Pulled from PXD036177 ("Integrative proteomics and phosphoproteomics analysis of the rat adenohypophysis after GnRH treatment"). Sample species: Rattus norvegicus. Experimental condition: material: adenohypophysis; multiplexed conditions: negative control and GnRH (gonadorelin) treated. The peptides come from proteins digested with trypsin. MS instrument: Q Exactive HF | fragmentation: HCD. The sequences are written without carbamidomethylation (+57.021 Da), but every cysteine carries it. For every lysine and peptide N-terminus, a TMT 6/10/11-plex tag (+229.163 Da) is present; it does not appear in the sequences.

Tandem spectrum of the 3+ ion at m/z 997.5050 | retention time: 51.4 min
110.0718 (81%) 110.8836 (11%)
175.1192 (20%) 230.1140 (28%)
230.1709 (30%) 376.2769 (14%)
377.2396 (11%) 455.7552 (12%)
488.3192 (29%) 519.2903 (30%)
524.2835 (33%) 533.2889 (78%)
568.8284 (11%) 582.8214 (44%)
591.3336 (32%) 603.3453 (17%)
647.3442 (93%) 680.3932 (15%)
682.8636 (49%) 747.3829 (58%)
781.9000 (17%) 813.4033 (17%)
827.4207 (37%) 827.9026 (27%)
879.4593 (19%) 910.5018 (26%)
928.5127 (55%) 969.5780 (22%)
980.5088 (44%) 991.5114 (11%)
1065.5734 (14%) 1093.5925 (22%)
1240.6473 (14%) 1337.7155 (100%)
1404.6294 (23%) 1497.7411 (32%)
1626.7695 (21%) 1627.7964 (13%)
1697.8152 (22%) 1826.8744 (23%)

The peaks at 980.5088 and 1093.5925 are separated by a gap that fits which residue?
A difference of 113.0837 is observed; it matches leucine or isoleucine (L/I), residue mass 113.0841.

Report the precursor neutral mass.
Applying (m/z − 1.00728) × 3 yields 2989.493 Da.

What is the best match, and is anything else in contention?
HLAEFTHVEAECPFLTFEDLLSR 99%

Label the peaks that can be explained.
110.0718 H immonium, 175.1192 y1, 230.1709 whole tag, 455.7552 b6-H2O^2, 488.3192 y4, 524.2835 b7-H2O^2, 533.2889 b7^2, 582.8214 b8^2, 603.3453 y5, 647.3442 b9^2, 680.3932 b4, 682.8636 b10^2, 747.3829 b11^2, 879.4593 y7, 910.5018 b6-H2O, 928.5127 b6, 980.5088 y8, 991.5114 parent-H2O^3, 1065.5734 b7, 1093.5925 y9, 1240.6473 y10, 1337.7155 y11, 1497.7411 y12, 1626.7695 y13, 1697.8152 y14, 1826.8744 y15

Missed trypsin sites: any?
There are none.